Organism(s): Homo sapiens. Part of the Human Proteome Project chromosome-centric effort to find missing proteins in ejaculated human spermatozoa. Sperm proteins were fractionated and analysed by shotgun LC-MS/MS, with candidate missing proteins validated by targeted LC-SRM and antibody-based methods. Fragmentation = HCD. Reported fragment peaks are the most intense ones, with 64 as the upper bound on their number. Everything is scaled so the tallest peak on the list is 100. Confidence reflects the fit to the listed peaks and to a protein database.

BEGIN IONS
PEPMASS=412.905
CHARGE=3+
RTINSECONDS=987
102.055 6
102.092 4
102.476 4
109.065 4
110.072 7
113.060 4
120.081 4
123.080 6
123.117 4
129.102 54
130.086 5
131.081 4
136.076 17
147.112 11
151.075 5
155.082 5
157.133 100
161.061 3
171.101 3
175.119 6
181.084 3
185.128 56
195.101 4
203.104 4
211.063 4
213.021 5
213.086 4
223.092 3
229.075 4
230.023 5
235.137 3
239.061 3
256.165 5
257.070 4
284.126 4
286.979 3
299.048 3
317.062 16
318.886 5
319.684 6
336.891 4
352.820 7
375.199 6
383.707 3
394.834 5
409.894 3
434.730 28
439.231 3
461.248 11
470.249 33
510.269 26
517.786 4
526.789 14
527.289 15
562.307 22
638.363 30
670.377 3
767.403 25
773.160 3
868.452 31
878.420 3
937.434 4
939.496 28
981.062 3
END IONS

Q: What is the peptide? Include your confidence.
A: LALATEKARYT
Certainty: very high

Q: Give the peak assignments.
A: 102.06 y1-H2O; 136.08 Y immonium; 157.13 a2; 185.13 b2; 256.17 int ALA; 319.68 y5++; 375.20 y6-H2O++; 434.73 y7++; 439.23 y3; 461.25 y8-H2O++; 470.25 y8++; 510.27 y4; 517.79 y9-H2O++; 526.79 y9++; 527.29 y9++ 13C; 562.31 y10++; 638.36 y5; 767.40 y6; 868.45 y7; 939.50 y8

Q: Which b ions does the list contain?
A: b2.

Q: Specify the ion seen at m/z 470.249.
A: m/z 470.249 is identified as y8++, representing the last 8 residues (ATEKARYT), charge 2+.